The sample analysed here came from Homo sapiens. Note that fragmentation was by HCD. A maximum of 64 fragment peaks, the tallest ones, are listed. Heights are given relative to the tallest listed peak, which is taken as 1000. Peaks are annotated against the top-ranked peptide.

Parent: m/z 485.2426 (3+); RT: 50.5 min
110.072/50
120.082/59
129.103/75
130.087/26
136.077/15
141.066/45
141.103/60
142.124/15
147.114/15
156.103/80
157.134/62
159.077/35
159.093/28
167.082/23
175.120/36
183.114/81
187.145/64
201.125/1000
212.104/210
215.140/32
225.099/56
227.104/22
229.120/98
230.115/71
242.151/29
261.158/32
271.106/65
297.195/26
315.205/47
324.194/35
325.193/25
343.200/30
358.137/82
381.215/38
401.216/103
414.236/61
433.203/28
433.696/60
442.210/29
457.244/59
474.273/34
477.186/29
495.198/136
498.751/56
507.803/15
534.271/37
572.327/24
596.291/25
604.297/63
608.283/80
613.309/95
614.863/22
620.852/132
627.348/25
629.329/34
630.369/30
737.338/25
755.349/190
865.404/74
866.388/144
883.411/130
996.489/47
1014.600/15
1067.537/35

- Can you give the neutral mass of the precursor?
  That works out to 1452.706 Da: (m/z − 1.00728) × 3.

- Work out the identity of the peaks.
  110.072 → H immonium
120.082 → F immonium
141.066 → internal GT-18
159.077 → internal GT
201.125 → a2
212.104 → internal GTA-18
225.099 → internal HS
229.120 → b2
230.115 → internal GTA
242.151 → internal IQ
271.106 → y2
343.200 → internal IGTA
358.137 → y3
414.236 → internal TAIQ
433.203 → y7-18^2
433.696 → y7-17^2
442.210 → y7^2
477.186 → y4-18
495.198 → y4
498.751 → y8^2
534.271 → y9^2
604.297 → y11-18^2
608.283 → y5
613.309 → y11^2
737.338 → y6-18
755.349 → y6
865.404 → y7-18
866.388 → y7-17
883.411 → y7
996.489 → y8
1067.537 → y9

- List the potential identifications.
  1) DIGTAIQFLHSHN(deam) (confident, 99%)

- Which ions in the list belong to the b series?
  b2.